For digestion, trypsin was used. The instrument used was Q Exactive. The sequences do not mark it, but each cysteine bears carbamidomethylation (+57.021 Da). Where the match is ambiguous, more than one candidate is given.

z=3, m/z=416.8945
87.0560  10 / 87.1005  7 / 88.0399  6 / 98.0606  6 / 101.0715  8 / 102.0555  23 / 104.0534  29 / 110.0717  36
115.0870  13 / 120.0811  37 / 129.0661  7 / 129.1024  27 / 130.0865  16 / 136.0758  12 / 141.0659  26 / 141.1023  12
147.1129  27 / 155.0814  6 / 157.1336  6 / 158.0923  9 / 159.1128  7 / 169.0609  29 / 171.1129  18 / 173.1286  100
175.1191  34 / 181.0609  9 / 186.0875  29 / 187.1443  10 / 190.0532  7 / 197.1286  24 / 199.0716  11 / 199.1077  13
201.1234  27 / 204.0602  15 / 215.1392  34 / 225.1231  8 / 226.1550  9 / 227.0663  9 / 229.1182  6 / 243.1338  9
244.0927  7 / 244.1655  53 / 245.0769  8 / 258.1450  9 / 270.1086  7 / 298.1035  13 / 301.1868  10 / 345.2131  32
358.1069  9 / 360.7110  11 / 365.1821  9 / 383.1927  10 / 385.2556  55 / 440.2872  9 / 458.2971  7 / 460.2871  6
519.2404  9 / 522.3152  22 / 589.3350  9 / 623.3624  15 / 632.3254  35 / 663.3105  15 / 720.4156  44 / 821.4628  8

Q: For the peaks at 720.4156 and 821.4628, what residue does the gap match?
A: The interval measures 101.0472 and matches threonine (T), residue mass 101.0477.

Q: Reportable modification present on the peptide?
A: No, nothing to report.

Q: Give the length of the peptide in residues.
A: A total of 11 residues.

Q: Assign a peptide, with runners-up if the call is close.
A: ANELTPTHPIR
Probability: 99%

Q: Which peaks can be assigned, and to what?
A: Imm-N = 87.0560, Imm-E = 102.0555, Imm-H = 110.0717, a2 = 158.0923, b2-NH3 = 169.0609, y1 = 175.1191, b2 = 186.0875, b3-NH3 = 298.1035, y6++ = 360.7110, y3 = 385.2556, y4 = 522.3152, y5 = 623.3624, y6 = 720.4156, y7 = 821.4628

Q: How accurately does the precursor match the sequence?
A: The m/z should be 416.8947 in theory, so the error is -0.5 ppm.